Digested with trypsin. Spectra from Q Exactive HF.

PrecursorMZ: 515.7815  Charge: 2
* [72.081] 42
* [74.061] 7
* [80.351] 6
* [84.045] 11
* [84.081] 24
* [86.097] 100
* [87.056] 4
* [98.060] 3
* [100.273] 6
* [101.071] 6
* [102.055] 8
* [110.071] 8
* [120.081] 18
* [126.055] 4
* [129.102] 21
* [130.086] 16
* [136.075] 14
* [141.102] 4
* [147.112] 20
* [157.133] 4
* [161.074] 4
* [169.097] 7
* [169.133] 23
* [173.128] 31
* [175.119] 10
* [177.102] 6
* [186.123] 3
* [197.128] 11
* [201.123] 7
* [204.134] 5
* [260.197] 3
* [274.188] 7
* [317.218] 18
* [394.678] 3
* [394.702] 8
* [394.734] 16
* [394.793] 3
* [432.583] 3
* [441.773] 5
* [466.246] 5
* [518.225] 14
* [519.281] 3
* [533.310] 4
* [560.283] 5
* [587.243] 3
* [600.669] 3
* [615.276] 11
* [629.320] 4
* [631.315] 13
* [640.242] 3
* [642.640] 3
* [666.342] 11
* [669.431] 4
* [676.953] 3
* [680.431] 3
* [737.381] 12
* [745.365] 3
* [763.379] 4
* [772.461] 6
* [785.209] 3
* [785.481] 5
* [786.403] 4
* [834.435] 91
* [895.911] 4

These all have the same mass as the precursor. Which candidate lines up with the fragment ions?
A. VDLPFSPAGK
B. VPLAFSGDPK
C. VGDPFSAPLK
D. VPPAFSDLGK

D fits best.

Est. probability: 0.99
Fragment matches: immonium L/I at 86.097; y(8) at 834.435; immonium V at 72.081; immonium K-NH3 at 84.081; a(2) at 169.133; y(1)-H2O at 129.102; y(1) at 147.112; immonium F at 120.081; y(3) at 317.218; y(1)-NH3 at 130.086; int. PAFSD at 518.225; y(7) at 737.381; b(2) at 197.128; int. PPAFSD at 615.276; y(6) at 666.342; int. PA at 169.097; y(2) at 204.134; y(9)++ at 466.246; int. PA-CO at 141.102; y(2)-H2O at 186.123; y(5) at 519.281